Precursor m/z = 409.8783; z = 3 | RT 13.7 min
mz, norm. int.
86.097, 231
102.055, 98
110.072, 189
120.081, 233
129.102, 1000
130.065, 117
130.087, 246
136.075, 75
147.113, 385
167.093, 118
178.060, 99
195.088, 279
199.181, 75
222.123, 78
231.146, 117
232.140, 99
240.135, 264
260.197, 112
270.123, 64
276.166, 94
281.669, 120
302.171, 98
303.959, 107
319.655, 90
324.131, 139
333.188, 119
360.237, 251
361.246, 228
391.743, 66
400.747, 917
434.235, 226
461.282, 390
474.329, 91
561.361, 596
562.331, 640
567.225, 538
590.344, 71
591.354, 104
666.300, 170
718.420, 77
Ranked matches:
1. GHEWGVTTGRK	0.99
Modifications: none; Elemental formula: C53H82N18O16; Theoretical neutral mass: 1226.6156 Da; Explained intensity: 48%; Bonds covered: 7 of 10; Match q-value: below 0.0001; From protein: Adenylosuccinate synthetase isozyme 1 (Adss1, P28650); Location: 326-336; Species: Mus musculus; Observed mass: 1226.613 Da; Order not fixed by the main ion series: G1-H2, G5-V6, G9-R10
Peaks accounted for: 147.113 = y1+, 360.237 = y3+, 461.282 = y4+, 231.146 = y4++, 562.331 = y5+, 281.669 = y5++, 718.420 = y7+, 302.171 = y8+++, 195.088 = b2+, 324.131 = b3+, 666.300 = b6+, 129.102 = y1-H2O+, 130.087 = y1-NH3+, 167.093 = a2+, 102.055 = E immonium, 110.072 = H immonium

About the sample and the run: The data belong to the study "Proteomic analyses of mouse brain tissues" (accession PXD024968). The material is from Mus musculus. Cleaved with trypsin. Note that the data were acquired on Q Exactive HF with HCD fragmentation.